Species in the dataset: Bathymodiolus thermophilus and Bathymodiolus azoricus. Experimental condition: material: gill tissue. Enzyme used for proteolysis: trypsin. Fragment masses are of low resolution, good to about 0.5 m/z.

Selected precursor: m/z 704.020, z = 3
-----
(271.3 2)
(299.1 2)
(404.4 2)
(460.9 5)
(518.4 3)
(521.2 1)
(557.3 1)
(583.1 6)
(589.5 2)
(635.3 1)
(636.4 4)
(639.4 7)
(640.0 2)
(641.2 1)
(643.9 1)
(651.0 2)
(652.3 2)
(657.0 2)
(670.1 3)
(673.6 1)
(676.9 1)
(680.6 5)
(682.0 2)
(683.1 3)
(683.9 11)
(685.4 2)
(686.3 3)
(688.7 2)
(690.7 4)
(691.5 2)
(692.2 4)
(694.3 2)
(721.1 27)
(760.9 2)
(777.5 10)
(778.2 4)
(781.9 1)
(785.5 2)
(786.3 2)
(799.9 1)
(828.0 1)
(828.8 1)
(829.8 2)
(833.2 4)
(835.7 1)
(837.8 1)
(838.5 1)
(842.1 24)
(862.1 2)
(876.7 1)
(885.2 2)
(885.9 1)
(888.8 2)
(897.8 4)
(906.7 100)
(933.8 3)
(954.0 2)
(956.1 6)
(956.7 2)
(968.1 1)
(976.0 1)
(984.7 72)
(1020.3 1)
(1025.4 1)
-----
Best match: AAGVEEIYIEDLREEFAR, probability 0.99
PTMs: none
Elemental formula: C93H144N24O32
Matched intensity: 68%
Bond coverage: 8 of 17
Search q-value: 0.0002
Neutral mass: 2109.038 Da
Order not fixed by the main ion series: I9-R13, E14-R18
Interpreted peaks:
* 651.0 = y5
* 639.4 = y10 2+
* 777.5 = y12 2+
* 842.1 = y13 2+
* 906.7 = y14 2+
* 956.1 = y15 2+
* 984.7 = y16 2+
* 299.1 = b4
* 670.1 = b7
* 833.2 = b8
* 721.1 = y11 2+ or b13-H2O 2+